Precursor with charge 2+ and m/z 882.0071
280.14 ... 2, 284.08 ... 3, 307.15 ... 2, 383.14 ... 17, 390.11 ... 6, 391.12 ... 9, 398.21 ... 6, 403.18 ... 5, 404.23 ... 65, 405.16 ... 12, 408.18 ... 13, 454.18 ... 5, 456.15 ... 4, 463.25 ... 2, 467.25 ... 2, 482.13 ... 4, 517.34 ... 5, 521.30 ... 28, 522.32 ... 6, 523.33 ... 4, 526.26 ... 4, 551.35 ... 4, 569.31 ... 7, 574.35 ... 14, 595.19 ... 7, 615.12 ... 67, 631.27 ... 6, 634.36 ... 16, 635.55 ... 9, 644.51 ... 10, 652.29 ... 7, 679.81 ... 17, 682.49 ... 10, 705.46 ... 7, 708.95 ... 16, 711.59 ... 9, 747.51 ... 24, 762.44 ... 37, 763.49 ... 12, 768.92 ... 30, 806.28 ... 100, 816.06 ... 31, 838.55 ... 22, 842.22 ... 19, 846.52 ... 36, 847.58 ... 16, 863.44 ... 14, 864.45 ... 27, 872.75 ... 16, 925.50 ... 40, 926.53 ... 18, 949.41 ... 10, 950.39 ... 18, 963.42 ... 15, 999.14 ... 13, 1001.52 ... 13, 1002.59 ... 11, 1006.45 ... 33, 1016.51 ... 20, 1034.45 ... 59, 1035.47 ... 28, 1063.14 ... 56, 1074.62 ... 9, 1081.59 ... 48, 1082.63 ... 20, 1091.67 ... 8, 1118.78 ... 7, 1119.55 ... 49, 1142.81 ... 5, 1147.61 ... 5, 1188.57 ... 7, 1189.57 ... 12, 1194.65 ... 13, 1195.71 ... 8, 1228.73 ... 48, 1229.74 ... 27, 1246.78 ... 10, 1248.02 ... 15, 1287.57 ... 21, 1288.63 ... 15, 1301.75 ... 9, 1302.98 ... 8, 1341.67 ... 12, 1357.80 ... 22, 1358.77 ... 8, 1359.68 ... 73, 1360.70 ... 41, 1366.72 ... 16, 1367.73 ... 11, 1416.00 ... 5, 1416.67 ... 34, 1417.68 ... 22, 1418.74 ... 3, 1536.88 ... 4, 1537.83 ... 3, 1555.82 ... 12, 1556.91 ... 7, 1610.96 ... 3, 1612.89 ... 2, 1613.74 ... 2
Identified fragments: 307.15 -> y3+ | 404.23 -> y4+ | 517.34 -> y5+ | 574.35 -> y6+ | 705.46 -> y7+ | 762.44 -> y8+ | 925.50 -> y9+ | 463.25 -> y9++ | 1081.59 -> y11+ | 1194.65 -> y12+ | 1366.72 -> y14+ | 1536.88 -> y16+ | 768.92 -> y16++ | 284.08 -> b3+ | 454.18 -> b5+ | 569.31 -> b6+ | 682.49 -> b7+ | 838.55 -> b9+ | 1001.52 -> b10+ | 1189.57 -> b12+ | 1246.78 -> b13+ | 1359.68 -> b14+ | 1555.82 -> b16+ | 1612.89 -> b17+ | 551.35 -> b6-H2O+ | 1228.73 -> b13-H2O+ | 1341.67 -> b14-H2O+ | 405.16 -> y4+ iso1 | 763.49 -> y8+ iso1 | 926.53 -> y9+ iso1 | 1082.63 -> y11+ iso1 | 1195.71 -> y12+ iso1 | 1229.74 -> b13-H2O+ iso1 | 1360.70 -> b14+ iso1 | 1367.73 -> y14+ iso1 | 1556.91 -> b16+ iso1 | 1613.74 -> b17+ iso1
Sequences that fit:
1. ILGLGDLGVYGMGIPVGK[Label:2H(4)] | high, 99%
Precursor mass error: -0.2 ppm
Backbone bonds with an ion: 15 of 17
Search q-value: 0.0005
Protein match: NAD-dependent malic enzyme, mitochondrial (ME2, P23368)
Species: Homo sapiens
Order not shown by the fragments: G8-V9

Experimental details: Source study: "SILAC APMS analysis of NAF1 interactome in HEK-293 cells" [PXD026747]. The biological material was derived from Homo sapiens. Sample conditions: strain: Flp-In T-REx 293; material: cells; time: 3 h induction. Cleavage enzyme: trypsin. The data come from LTQ Orbitrap Elite. Fragment m/z values are accurate only to about 0.5.